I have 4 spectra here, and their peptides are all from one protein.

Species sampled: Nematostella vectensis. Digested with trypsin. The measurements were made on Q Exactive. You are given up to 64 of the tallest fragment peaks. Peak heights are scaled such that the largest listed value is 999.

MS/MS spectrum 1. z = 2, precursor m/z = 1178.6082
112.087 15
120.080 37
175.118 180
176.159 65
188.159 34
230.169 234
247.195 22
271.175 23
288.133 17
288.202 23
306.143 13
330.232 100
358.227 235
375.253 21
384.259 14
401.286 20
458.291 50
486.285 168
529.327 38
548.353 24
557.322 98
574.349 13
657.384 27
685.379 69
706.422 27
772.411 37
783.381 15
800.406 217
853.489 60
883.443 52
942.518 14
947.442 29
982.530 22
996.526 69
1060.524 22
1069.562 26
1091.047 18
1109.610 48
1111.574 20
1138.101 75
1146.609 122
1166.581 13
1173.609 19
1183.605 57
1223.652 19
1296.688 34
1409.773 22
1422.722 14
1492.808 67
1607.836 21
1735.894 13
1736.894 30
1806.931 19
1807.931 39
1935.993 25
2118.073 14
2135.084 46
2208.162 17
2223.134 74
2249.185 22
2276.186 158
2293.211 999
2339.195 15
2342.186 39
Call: [TMT6plex]-QQAQDM[Oxidation]LINSEFGTFLLR
Confidence: firm, 99%
Assigned peaks: 358.227 = b1, 230.169 = cleaved tag, 800.406 = b5, 175.118 = y1, 486.285 = b2, 1146.609 = parent-CH4SO²⁺, 330.232 = a1, 557.322 = b3, 996.526 = b7-CH4SO, 685.379 = b4, 1492.808 = y13-CH4SO, 853.489 = y7, 1183.605 = y10, 883.443 = b6-CH4SO, 458.291 = a2, 1109.610 = b8-CH4SO, 1807.931 = y16-CH4SO 13C, 529.327 = a3, 120.080 = immonium F, 772.411 = a5, 1296.688 = y11, 947.442 = b6, 657.384 = a4, 706.422 = y6, 1069.562 = y9, 548.353 = y4, 288.202 = y2, 271.175 = y2-NH3, 982.530 = y8, 1409.773 = y12, 1060.524 = b7, 1607.836 = y14-CH4SO, 401.286 = y3, 1173.609 = b8, 1223.652 = b9-CH4SO, 1806.931 = y16-CH4SO, 288.133 = int. FGT-H2O, 783.381 = b5-NH3, 112.087 = immonium R-NH3, 384.259 = y3-NH3, 1735.894 = y15-CH4SO, 1166.581 = y10-NH3, 306.143 = int. FGT

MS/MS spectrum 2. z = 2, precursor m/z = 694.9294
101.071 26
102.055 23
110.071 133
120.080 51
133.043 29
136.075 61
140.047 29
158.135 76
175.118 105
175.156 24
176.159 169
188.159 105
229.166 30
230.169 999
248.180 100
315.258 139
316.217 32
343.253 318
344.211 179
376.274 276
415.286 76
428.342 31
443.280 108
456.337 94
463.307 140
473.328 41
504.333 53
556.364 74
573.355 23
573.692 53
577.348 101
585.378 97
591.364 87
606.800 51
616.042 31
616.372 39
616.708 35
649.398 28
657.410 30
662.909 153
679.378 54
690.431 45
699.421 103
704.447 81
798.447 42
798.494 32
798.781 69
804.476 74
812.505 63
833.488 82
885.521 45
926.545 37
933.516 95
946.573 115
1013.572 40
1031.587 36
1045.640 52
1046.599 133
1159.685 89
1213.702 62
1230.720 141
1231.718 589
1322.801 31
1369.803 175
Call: [TMT6plex]-NVLELSQK[TMT6plex]
Confidence: firm, 99%
Assigned peaks: 230.169 = cleaved tag, 376.274 = y1, 344.211 = b1, 946.573 = y6, 443.280 = b2, 591.364 = y3, 833.488 = y5, 704.447 = y4, 415.286 = a2, 556.364 = b3, 504.333 = y2, 1045.640 = y7, 885.521 = b6, 1013.572 = b7, 798.494 = b5, 316.217 = a1, 101.071 = immonium Q, 573.355 = y3-H2O, 102.055 = immonium E

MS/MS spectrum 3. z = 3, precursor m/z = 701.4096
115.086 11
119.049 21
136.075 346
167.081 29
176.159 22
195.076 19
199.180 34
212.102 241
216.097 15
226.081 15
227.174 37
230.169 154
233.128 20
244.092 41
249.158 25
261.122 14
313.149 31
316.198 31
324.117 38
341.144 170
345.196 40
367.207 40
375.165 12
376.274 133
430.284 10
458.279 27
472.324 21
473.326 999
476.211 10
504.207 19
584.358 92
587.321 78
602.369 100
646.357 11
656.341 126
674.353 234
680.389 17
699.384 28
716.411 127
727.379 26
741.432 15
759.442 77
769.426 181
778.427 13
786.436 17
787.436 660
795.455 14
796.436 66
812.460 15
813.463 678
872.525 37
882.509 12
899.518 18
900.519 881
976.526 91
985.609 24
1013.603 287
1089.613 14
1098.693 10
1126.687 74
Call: [TMT6plex]-DLESLLILYPNEPK[TMT6plex]
Confidence: firm, 99%
Assigned peaks: 473.326 = y2, 900.519 = b6, 813.463 = y5, 787.436 = b5, 136.075 = immonium Y, 1013.603 = b7, 212.102 = int. PN, 674.353 = b4, 769.426 = b5-H2O, 341.144 = int. PNE, 230.169 = cleaved tag, 376.274 = y1, 716.411 = y4, 656.341 = b4-H2O, 602.369 = y3, 584.358 = y3-H2O, 976.526 = y6, 587.321 = b3, 759.442 = a5, 1126.687 = b8, 796.436 = y5-NH3, 244.092 = int. NE, 345.196 = b1, 227.174 = int. LL, 872.525 = a6, 199.180 = int. LL-CO, 699.384 = y4-NH3, 458.279 = b2, 985.609 = a7, 233.128 = int. YP-CO, 504.207 = int. YPNE, 216.097 = int. NE-CO, 226.081 = int. NE-H2O, 261.122 = int. YP, 795.455 = y5-H2O, 1089.613 = y7, 882.509 = b6-H2O, 375.165 = int. YPN, 646.357 = a4, 430.284 = a2, 1098.693 = a8

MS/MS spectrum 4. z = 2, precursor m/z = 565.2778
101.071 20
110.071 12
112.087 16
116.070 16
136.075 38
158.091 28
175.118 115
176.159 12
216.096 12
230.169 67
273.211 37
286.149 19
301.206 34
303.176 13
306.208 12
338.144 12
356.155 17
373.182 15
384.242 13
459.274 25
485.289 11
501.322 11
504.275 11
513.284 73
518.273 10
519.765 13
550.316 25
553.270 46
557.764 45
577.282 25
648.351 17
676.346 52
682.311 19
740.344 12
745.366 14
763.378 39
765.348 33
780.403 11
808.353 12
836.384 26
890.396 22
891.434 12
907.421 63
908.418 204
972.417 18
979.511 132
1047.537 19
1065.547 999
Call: [TMT6plex]-AM[Oxidation]EYSQR
Confidence: firm, 99%
Assigned peaks: 175.118 = y1, 513.284 = b3-CH4SO, 230.169 = cleaved tag, 676.346 = b4-CH4SO, 553.270 = y4, 763.378 = b5-CH4SO, 136.075 = immonium Y, 273.211 = a1, 301.206 = b1, 765.348 = y6-CH4SO, 158.091 = y1-NH3, 577.282 = b3, 101.071 = immonium Q, 682.311 = y5, 286.149 = y2-NH3, 112.087 = immonium R-NH3, 373.182 = y3-NH3, 384.242 = b2-CH4SO, 303.176 = y2, 891.434 = b6-CH4SO, 740.344 = b4

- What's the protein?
  Signal transducer and activator of transcription (NEMVEDRAFT_v1g241935, A7S084).

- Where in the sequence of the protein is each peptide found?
  NVLELSQK (224-231), AMEYSQR (427-433), QQAQDMLINSEFGTFLLR (620-637), DLESLLILYPNEPK (683-696).

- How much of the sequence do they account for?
  covered=47; length=833 residues; coverage=6%